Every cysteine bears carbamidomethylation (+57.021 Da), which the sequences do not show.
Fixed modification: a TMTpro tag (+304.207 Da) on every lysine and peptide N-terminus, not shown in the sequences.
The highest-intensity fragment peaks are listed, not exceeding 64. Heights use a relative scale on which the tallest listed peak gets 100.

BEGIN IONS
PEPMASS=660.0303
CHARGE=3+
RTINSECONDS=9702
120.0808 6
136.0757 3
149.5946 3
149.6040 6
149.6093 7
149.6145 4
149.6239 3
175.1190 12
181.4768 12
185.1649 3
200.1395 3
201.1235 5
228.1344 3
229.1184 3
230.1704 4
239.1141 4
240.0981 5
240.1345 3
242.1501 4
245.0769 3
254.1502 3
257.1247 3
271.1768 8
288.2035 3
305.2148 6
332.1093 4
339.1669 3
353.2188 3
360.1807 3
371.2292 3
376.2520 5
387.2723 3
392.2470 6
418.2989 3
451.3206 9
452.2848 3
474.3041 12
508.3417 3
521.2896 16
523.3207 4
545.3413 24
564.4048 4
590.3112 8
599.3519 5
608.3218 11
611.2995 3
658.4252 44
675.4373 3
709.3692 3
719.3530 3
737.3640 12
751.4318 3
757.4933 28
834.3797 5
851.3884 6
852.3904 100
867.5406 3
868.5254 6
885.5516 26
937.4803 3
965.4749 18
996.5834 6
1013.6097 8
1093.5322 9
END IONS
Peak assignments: 175.1190 -> y1+ +R | 288.2035 -> y2+ +L | 387.2723 -> y3+ +V | 474.3041 -> y4+ +S | 545.3413 -> y5+ +A | 658.4252 -> y6+ +I | 757.4933 -> y7+ +V | 885.5516 -> y8+ +Q | 1013.6097 -> y9+ +Q | 392.2470 -> b1+ +S | 521.2896 -> b2+ +E | 608.3218 -> b3+ +S | 737.3640 -> b4+ +E | 852.3904 -> b5+ +D | 965.4749 -> b6+ +L | 1093.5322 -> b7+ +Q | 271.1768 -> y2-NH3+ | 867.5406 -> y8-H2O+ | 868.5254 -> y8-NH3+ | 996.5834 -> y9-NH3+ | 590.3112 -> b3-H2O+ | 719.3530 -> b4-H2O+ | 834.3797 -> b5-H2O+ | 709.3692 -> a4+ | 937.4803 -> a6+ | 200.1395 -> QV-CO internal | 201.1235 -> DL-CO internal | 228.1344 -> QV internal | 229.1184 -> DL internal | 242.1501 -> LQ internal | 245.0769 -> ED internal | 257.1247 -> QQ internal | 332.1093 -> SED internal | 371.2292 -> VIAS internal | 305.2148 -> tag ion
Ranking:
  SESEDLQQVIASVLR, probability 0.99
PTMs: only the fixed ones | Theoretical neutral mass: 1977.0703 Da | Precursor error: -0.6 ppm | Bonds covered: 14 of 14 | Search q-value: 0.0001 | Measured neutral mass: 1977.069 Da | Order taken from the database: none

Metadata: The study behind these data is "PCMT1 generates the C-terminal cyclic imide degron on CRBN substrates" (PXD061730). Species in the dataset: Homo sapiens and Mus musculus. Experimental condition: run type: fraction series; material: hippocampus; tmt channels: wild type and Crbn knockout mice (4 each); fraction: 14. Proteolytic enzyme: trypsin. Which instrument and fragmentation? Orbitrap Eclipse and HCD.